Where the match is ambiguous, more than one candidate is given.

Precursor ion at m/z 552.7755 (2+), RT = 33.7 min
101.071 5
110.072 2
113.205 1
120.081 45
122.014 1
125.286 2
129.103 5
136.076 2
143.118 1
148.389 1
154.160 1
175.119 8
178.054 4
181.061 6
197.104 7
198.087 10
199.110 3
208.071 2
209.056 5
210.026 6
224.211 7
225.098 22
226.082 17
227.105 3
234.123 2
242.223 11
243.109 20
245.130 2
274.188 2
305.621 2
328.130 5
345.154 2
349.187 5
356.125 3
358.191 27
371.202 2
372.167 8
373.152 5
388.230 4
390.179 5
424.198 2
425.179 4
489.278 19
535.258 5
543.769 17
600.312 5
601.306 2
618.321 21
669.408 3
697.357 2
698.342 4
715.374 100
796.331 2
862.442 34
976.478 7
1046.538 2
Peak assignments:
- 175.12: y1
- 274.19: y2
- 388.23: y3
- 489.28: y4
- 618.32: y5
- 715.37: y6
- 358.19: y6 2+
- 862.44: y7
- 976.48: y8
- 243.11: b2
- 390.18: b3
- 371.20: y3-NH3
- 600.31: y5-H2O
- 697.36: y6-H2O
- 698.34: y6-NH3
- 349.19: y6-H2O 2+
- 225.10: b2-H2O
- 226.08: b2-NH3
- 372.17: b3-H2O
- 373.15: b3-NH3
- 101.07: a1
- 543.77: parent-H2O 2+
- 199.11: internal PE-CO
- 227.11: internal PE
- 245.13: internal FP
- 120.08: immonium F
Match: QNFPETNVR (99%)
Calculated monoisotopic mass: 1103.5360 Da | Mass error: +0.4 ppm | Matched intensity: 79% | Measured neutral mass: 1103.536 Da | Order taken from the database: none

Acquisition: Enzyme: trypsin. Instrument: Q Exactive (fragmentation by HCD).